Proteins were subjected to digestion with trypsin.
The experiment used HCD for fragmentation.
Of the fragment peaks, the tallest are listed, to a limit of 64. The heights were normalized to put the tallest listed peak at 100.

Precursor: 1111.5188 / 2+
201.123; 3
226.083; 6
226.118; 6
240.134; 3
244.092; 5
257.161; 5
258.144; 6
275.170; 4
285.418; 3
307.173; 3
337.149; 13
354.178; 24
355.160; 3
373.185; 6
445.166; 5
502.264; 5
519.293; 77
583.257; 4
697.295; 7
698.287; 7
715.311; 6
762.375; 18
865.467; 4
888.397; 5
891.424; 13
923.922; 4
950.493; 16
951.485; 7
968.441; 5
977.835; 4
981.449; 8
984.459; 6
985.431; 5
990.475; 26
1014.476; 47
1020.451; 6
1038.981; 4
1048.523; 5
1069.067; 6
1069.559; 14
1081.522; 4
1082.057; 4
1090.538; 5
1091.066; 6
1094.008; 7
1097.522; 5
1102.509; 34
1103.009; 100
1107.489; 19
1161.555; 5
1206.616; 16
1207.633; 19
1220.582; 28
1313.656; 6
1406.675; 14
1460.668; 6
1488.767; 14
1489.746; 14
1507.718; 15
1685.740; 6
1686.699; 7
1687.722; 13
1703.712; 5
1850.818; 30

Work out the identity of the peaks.
275.170 y2 +QK | 519.293 y4 +PF | 762.375 y7 +GGE | 891.424 y8 +E | 1020.451 y9 +E | 1107.489 y10 +S | 1220.582 y11 +L | 1406.675 y13 +SV | 1507.718 y14 +T | 1850.818 y17 +PMD | 244.092 b2 +QD | 715.311 b6 | 1460.668 b13 | 1703.712 b16 +GGE | 257.161 y2-H2O | 258.144 y2-NH3 | 502.264 y4-NH3 | 1489.746 y14-H2O | 981.449 y18-NH3++ | 1038.981 y19-NH3++ | 226.083 b2-H2O | 354.178 b3-H2O | 355.160 b3-NH3 | 583.257 b5-NH3 | 697.295 b6-H2O | 698.287 b6-NH3 | 984.459 b9-H2O | 985.431 b9-NH3 | 1097.522 b10-H2O | 1685.740 b16-H2O | 1686.699 b16-NH3 | 1102.509 p-H2O++ | 1103.009 p-NH3++ | 201.123 int(LS) | 373.185 int(PFQ)

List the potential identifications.
QDKPMDTSVLSEEGGEPFQK [almost certain, 99%]

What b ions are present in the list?
b2, b6, b13 and b16.

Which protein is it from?
TP53-binding protein 1 (TP53BP1, Q12888), residues 388 to 407.

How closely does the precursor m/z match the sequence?
The m/z should be 1111.5177 in theory, so the error is +1.0 ppm.